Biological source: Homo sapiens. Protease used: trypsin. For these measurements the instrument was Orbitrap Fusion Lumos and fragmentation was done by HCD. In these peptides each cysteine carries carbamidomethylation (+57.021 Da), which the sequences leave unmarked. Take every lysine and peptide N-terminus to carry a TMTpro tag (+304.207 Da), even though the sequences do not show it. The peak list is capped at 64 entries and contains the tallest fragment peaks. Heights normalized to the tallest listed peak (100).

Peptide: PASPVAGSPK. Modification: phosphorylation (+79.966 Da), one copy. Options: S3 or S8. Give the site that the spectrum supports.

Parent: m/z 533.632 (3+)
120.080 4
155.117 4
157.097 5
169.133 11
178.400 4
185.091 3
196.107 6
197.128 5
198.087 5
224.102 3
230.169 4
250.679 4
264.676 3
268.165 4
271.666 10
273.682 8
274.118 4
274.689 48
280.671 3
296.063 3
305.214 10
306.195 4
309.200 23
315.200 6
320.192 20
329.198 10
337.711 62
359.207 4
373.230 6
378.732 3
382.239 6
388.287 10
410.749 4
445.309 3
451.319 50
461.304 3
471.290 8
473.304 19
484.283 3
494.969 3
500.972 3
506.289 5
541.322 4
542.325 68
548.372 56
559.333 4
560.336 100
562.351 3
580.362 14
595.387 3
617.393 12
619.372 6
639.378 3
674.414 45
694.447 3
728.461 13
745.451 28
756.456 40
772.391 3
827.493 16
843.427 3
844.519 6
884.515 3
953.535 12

Site: S8. Peptide: PASPVAGS[Phospho]PK. Agreement with b3 at 560.336, b5 at 756.456 and b6 at 827.493 is found for S8 but not for S3.

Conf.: confident, 99%
Fragment annotation: 157.097 int(SP-CO); 169.133 int(PV-CO); 185.091 int(SP); 197.128 int(PV); 268.165 int(PVA); 274.689 y2²⁺; 296.063 int(AGS[Phospho]); 305.214 tag ion; 309.200 y3-H3PO4²⁺; 337.711 y4-H3PO4²⁺; 373.230 y5-H3PO4²⁺; 445.309 a2; 451.319 y1; 471.290 y7-H3PO4²⁺; 473.304 b2; 500.972 precursor-H3PO4³⁺; 542.325 b3-H2O; 548.372 y2; 560.336 b3; 617.393 y3-H3PO4; 639.378 b4-H2O; 674.414 y4-H3PO4; 728.461 a5; 745.451 y5-H3PO4; 756.456 b5; 772.391 y4; 827.493 b6; 843.427 y5; 844.519 y6-H3PO4; 884.515 b7; 953.535 b8-H3PO4